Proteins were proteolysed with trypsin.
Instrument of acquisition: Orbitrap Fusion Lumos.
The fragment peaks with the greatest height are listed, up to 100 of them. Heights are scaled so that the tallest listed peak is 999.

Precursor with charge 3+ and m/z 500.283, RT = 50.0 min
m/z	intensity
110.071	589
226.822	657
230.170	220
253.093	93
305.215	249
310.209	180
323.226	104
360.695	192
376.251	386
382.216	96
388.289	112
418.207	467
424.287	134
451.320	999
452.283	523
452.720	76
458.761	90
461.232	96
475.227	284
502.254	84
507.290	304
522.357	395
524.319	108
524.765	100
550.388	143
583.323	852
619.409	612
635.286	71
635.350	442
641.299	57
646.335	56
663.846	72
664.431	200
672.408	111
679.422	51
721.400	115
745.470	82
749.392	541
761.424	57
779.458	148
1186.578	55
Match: (tmtpro)-FMHDNVK(tmtpro) (confidence 99%)
Modified residues: a TMTpro tag on the N-terminus and a TMTpro tag on K7; Intensity explained: 50%; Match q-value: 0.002; Order not shown by the fragments: none
Peaks accounted for: 110.071 -> immonium H; 253.093 -> internal-HD; 305.215 -> intact tag; 360.695 -> b3^2; 418.207 -> b4^2; 424.287 -> a1; 451.320 -> y1; 452.283 -> b1; 458.761 -> y5^2; 475.227 -> b5^2; 524.765 -> b6^2; 550.388 -> y2; 583.323 -> b2; 664.431 -> y3; 779.458 -> y4